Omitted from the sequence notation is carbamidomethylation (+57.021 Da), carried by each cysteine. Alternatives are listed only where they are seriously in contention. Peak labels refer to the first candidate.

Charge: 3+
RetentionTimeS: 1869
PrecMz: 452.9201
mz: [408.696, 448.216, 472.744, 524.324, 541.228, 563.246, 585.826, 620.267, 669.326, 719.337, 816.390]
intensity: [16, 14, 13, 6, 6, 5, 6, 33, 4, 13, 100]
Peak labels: [(448.22, "y4"), (563.25, "y5"), (620.27, "y6"), (719.34, "y7"), (816.39, "y8"), (408.70, "y8^2"), (472.74, "y9^2"), (585.83, "y11^2"), (524.32, "b4-NH3"), (541.23, "internal PVGDGD")]
Sequence: WLLKPVGDGDTR
How sure: very likely, 90%
Modified residues: none | Elemental formula: C61H97N17O18 | Monoisotopic mass: 1355.7197 Da | Precursor mass error: +13.8 ppm | Explained intensity: 98% | Residues the ladder does not order: G9-R12

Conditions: The sample was sourced from Arabidopsis thaliana. Experimental condition: strain: Col-0; time: 2.5 weeks growth; medium: soil, 16 hour photoperiod. Enzyme: trypsin. The measurements were made on Q Exactive.